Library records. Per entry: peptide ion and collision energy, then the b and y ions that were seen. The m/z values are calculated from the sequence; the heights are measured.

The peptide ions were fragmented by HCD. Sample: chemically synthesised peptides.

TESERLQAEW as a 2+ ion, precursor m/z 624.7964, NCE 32
1147.538(4) <y(9)+>;
1044.496(100) <b(9)+>;
1018.495(80) <y(8)+>;
931.463(6) <y(7)+>;
915.453(46) <b(8)+>;
844.416(41) <b(7)+>;
802.421(6) <y(6)+>;
716.357(11) <b(6)+>;
603.273(13) <b(5)+>;
533.235(1) <y(4)+>;
522.751(1) <b(9)++>;
458.230(6) <b(8)++>;
422.712(8) <b(7)++>;
405.177(2) <y(3)+>;
334.140(4) <y(2)+>;
318.130(2) <b(3)+>;
302.140(1) <b(5)++>;
231.098(35) <b(2)+>;
205.097(74) <y(1)+>

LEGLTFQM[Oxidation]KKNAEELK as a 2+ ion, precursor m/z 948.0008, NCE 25
1506.762(12) <b(13)+>;
1482.762(13) <y(12)+>;
1381.714(14) <y(11)+>;
1234.646(15) <y(10)+>;
1192.639(14) <b(10)+>;
1106.587(16) <y(9)+>;
959.552(20) <y(8)+>;
891.459(18) <y(15)++>;
874.948(100) <b(15)++>;
831.457(26) <y(7)+>;
826.937(97) <y(14)++>;
818.406(66) <b(14)++>;
789.414(11) <b(7)+>;
753.885(19) <b(13)++>;
741.885(37) <y(12)++>;
703.362(23) <y(6)+>;
691.361(14) <y(11)++>;
661.356(7) <b(6)+>;
589.319(12) <y(5)+>;
518.282(14) <y(4)+>;
413.239(15) <b(4)+>;
389.239(22) <y(3)+>;
300.155(34) <b(3)+>;
260.197(28) <y(2)+>;
243.134(14) <b(2)+>;
147.113(10) <y(1)+>

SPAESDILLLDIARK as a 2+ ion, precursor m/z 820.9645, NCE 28
1456.837(29) <y(13)+>;
1385.800(34) <y(12)+>;
1267.678(3) <b(12)+>;
1256.757(77) <y(11)+>;
1169.725(34) <y(10)+>;
1154.594(19) <b(11)+>;
1054.698(43) <y(9)+>;
1039.567(11) <b(10)+>;
941.614(100) <y(8)+>;
926.483(26) <b(9)+>;
828.530(86) <y(7)+>;
813.399(37) <b(8)+>;
777.448(48) <y(14)++>;
747.912(28) <b(14)++>;
728.922(33) <y(13)++>;
715.446(67) <y(6)+>;
700.315(51) <b(7)+>;
693.404(15) <y(12)++>;
628.882(13) <y(11)++>;
602.362(62) <y(5)+>;
587.231(45) <b(6)+>;
487.335(56) <y(4)+>;
472.204(16) <b(5)+>;
385.172(65) <b(4)+>;
374.251(15) <y(3)+>;
303.214(6) <y(2)+>;
256.129(37) <b(3)+>;
185.092(26) <b(2)+>;
147.113(11) <y(1)+>

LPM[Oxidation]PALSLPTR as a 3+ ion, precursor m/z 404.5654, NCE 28
726.385(20) <b(7)+>;
639.353(18) <b(6)+>;
573.336(17) <y(5)+>;
526.269(32) <b(5)+>;
486.303(10) <y(4)+>;
455.232(10) <b(4)+>;
373.219(100) <y(3)+>;
358.180(10) <b(3)+>;
211.144(14) <b(2)+>;
175.119(21) <y(1)+>

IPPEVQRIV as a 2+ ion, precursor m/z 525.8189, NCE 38
937.547(5) <y(8)+>;
840.494(100) <y(7)+>;
743.441(18) <y(6)+>;
614.398(20) <y(5)+>;
515.330(7) <y(4)+>;
469.277(29) <y(8)++>;
420.751(25) <y(7)++>;
410.737(1) <b(7)++>;
387.271(2) <y(3)+>;
231.170(1) <y(2)+>;
211.144(6) <b(2)+>;
118.086(3) <y(1)+>

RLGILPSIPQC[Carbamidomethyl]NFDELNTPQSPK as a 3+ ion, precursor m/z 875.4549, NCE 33
1774.807(3) <y(15)+>;
1549.695(7) <y(13)+>;
1389.664(7) <y(12)+>;
1275.622(9) <y(11)+>;
1128.553(20) <y(10)+>;
1075.662(9) <b(10)+>;
1013.526(13) <y(9)+>;
887.907(17) <y(15)++>;
884.484(15) <y(8)+>;
850.551(100) <b(8)+>;
771.400(25) <y(7)+>;
737.467(34) <b(7)+>;
657.357(17) <y(6)+>;
556.309(60) <y(5)+>;
553.382(43) <b(5)+>;
459.256(3) <y(4)+>;
440.298(8) <b(4)+>;
369.237(2) <b(7)++>;
331.198(20) <y(3)+>;
244.166(24) <y(2)+>;
147.113(7) <y(1)+>

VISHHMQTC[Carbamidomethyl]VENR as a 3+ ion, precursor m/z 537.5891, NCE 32
1174.509(28) <y(9)+>;
1037.450(38) <y(8)+>;
934.456(2) <b(8)+>;
906.410(29) <y(7)+>;
833.409(4) <b(7)+>;
778.351(38) <y(6)+>;
756.346(39) <y(12)++>;
705.350(6) <b(6)+>;
699.804(100) <y(11)++>;
677.304(28) <y(5)+>;
656.288(26) <y(10)++>;
597.281(1) <b(10)++>;
587.758(73) <y(9)++>;
574.310(9) <b(5)+>;
547.747(3) <b(9)++>;
517.273(25) <y(4)+>;
437.251(2) <b(4)+>;
418.204(22) <y(3)+>;
417.208(10) <b(7)++>;
389.679(2) <y(6)++>;
339.155(4) <y(5)++>;
300.192(2) <b(3)+>;
289.162(25) <y(2)+>;
213.160(20) <b(2)+>;
175.119(8) <y(1)+>

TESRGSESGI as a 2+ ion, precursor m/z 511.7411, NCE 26
891.380(100) <b(9)+>;
834.359(83) <b(8)+>;
792.385(87) <y(8)+>;
747.327(40) <b(7)+>;
231.098(41) <b(2)+>;
189.123(76) <y(2)+>;
132.102(41) <y(1)+>